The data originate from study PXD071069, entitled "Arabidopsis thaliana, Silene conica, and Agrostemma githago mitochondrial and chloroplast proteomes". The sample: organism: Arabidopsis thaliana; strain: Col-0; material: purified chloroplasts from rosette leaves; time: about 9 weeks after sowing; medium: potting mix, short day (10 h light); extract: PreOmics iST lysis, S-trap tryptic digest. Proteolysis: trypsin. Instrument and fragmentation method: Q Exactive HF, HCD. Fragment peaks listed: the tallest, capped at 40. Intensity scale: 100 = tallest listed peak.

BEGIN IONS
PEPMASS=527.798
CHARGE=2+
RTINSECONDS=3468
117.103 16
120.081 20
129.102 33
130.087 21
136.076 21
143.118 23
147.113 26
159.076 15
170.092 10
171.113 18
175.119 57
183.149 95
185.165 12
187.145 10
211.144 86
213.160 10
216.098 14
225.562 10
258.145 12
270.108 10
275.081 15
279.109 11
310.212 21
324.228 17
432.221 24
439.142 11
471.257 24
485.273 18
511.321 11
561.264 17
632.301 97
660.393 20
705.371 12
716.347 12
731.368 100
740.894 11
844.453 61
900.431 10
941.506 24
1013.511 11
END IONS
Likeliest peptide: LPLVAEAADR
Confidence: secure, 99%
Modifications: none | Theoretical neutral mass: 1053.5819 Da | Backbone bonds with an ion: 7 of 9 | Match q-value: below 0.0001 | Residues whose order the peaks leave open: A7-D9
Annotated peaks:
731.368 y7
632.301 y6
183.149 a2
211.144 b2
844.453 y8
175.119 y1
432.221 y4
941.506 y9
471.257 y9++
143.118 VA-CO internal
310.212 PLV internal
171.113 VA internal
561.264 y5
324.228 b3
185.165 LV-CO internal
213.160 LV internal